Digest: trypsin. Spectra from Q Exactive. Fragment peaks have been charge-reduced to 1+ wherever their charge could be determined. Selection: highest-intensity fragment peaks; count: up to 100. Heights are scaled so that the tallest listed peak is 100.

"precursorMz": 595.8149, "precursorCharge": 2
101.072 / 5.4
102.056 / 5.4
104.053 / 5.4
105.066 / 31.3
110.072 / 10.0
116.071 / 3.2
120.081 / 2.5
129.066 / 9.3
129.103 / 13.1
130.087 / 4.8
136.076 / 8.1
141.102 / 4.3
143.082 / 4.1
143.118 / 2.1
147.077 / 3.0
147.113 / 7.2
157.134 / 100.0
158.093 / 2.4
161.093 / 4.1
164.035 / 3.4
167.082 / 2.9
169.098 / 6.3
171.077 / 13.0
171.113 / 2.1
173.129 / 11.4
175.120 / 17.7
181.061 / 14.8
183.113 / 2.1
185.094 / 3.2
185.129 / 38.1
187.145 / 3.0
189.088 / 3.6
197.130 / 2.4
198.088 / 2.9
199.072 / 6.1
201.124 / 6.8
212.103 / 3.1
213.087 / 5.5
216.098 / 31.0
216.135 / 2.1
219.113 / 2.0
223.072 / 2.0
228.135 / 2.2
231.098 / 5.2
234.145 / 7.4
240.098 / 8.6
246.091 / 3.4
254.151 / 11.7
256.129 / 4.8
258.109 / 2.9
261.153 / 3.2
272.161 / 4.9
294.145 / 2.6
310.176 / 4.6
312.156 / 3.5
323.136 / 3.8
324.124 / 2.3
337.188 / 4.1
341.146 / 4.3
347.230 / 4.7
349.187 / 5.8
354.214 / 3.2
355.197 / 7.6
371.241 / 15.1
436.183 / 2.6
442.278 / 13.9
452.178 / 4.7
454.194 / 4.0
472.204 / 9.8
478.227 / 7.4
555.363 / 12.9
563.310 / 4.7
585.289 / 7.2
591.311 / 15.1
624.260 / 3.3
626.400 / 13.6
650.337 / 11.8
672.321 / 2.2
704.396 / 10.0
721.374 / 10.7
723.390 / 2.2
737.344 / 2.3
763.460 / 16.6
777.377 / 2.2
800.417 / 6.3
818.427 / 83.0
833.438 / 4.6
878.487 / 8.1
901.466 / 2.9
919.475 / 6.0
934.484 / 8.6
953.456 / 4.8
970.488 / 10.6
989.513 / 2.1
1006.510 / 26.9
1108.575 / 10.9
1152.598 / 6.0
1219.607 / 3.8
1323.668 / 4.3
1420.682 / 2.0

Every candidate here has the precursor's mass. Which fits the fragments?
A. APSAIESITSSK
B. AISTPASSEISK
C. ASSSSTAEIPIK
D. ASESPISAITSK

Choice B (AISTPASSEISK).

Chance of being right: 0.99
Peak identities:
157.134: a2
818.427: y8
185.129: b2
1006.510: y10
129.103: y1-H2O
650.337: y6
254.151: b3-H2O
721.374: y7
472.204: internal PASSE
355.197: b4-H2O
234.145: y2
147.113: y1
585.289: internal PASSEI
800.417: y8-H2O
919.475: y9
102.056: imm(E)
272.161: b3
256.129: internal PAS
130.087: y1-NH3
563.310: y5
347.230: y3
901.466: y9-H2O
216.135: y2-H2O